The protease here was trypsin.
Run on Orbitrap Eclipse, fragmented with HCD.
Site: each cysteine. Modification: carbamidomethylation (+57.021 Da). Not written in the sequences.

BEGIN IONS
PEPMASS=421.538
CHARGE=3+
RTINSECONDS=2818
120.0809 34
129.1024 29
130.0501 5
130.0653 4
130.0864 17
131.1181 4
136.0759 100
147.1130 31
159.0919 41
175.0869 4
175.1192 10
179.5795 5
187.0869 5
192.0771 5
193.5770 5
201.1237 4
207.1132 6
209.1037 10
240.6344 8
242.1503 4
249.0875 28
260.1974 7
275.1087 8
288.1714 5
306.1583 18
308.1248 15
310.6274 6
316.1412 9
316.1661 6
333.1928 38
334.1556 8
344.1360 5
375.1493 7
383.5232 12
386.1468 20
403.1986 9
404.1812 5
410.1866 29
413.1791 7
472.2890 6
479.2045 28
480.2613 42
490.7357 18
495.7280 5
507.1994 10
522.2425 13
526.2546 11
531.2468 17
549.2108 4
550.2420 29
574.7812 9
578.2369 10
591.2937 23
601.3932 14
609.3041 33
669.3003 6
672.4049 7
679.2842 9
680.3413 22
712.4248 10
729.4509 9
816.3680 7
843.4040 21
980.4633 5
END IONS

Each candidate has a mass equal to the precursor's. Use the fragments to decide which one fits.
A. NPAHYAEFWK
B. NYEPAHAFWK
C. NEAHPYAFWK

A
Match counts for b and y ions: 11 for A, 5 for B and 5 for C.

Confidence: 99%
Peak assignments: {"imm. Y": 136.0759, "y3": 480.2613, "imm. W": 159.0919, "y2": 333.1928, "imm. F": 120.0809, "y4": 609.3041, "y1": 147.1130, "y1-H2O": 129.1024, "b9-NH3²⁺": 550.2420, "y4-H2O": 591.2937, "y5": 680.3413, "y6": 843.4040, "internal PAH": 306.1583, "y7²⁺": 490.7357, "y1-NH3": 130.0864, "y9³⁺": 383.5232, "y8²⁺": 526.2546, "internal AH": 209.1037, "y9²⁺": 574.7812, "internal FW": 334.1556, "y3²⁺": 240.6344, "y2-NH3": 316.1661, "internal PAHYAE": 669.3003, "y7": 980.4633}